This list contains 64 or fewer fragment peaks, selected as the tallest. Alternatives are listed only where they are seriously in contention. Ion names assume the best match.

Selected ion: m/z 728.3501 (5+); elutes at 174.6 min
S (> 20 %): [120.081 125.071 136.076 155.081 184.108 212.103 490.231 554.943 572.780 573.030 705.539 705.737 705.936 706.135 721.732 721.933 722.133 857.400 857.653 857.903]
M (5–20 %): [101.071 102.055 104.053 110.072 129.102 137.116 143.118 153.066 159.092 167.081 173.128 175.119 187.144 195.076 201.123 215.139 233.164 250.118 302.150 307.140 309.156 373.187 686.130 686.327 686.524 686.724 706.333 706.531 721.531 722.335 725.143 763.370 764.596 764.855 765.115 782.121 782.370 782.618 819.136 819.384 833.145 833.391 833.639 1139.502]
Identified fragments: 175.119 = y1, 490.231 = y8 2+, 554.943 = y14 3+, 763.370 = y20 3+, 705.539 = y31 5+, 212.103 = b2, 309.156 = b3, 195.076 = b2-NH3, 184.108 = a2, 302.150 = PGF internal, 373.187 = PGFA internal, 102.055 = Imm-E, 120.081 = Imm-F, 705.737 = y31 5+ iso1, 705.936 = y31 5+ iso2, 706.135 = y31 5+ iso3
Suggested sequence: NPPGFAFVEFEDPRDAADAVRELDGRTLC(cam)GC(cam)R (60%)
Observed mass: 3636.714 Da

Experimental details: The sample was obtained from Homo sapiens. Sample conditions: material: prostate tissue (FFPE radical prostatectomy); extract: whole cell protein extract, SAX fractionated; method: Super-SILAC spike-in reference, Q Exactive. Proteins were subjected to digestion with trypsin. Which fragmentation method? HCD.